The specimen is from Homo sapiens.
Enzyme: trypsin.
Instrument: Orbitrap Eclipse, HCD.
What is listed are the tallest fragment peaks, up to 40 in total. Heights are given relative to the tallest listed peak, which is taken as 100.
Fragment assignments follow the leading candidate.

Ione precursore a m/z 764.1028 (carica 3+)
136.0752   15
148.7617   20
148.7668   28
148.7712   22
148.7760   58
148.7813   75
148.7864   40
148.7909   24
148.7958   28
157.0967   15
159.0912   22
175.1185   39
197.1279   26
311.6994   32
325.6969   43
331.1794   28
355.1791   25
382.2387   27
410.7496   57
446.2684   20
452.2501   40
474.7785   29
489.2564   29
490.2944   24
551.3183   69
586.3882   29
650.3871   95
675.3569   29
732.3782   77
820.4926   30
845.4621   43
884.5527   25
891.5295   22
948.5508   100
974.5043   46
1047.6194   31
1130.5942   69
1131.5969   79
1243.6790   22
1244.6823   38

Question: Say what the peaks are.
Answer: y1 = 175.1185, y3 = 489.2564, y5 = 675.3569, y6 = 732.3782, y7 = 845.4621, y8 = 974.5043, y10 = 1130.5942, y11 = 1243.6790, b1 = 452.2501, b2 = 551.3183, b3 = 650.3871, b5 = 820.4926, b6 = 891.5295, b7 = 948.5508, b8 = 1047.6194, b3-CH4SO = 586.3882, b7-CH4SO = 884.5527, int(GV) = 157.0967, imm. W = 159.0912, y10 M+1 = 1131.5969

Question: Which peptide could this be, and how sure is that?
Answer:
1) [TMTpro]-M[Oxidation]VVIGAGVIGVELGSVWQR	99%

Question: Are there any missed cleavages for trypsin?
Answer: No, none.

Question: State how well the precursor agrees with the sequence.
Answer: Calculated m/z 764.1019 implies an error of +1.1 ppm.

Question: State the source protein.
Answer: Dihydrolipoyl dehydrogenase, mitochondrial (DLD, P09622), residues 216 to 234.

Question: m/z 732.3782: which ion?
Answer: The ion y6 gives the peak at m/z 732.3782; it corresponds to the last 6 residues (GSVWQR), charge 1+.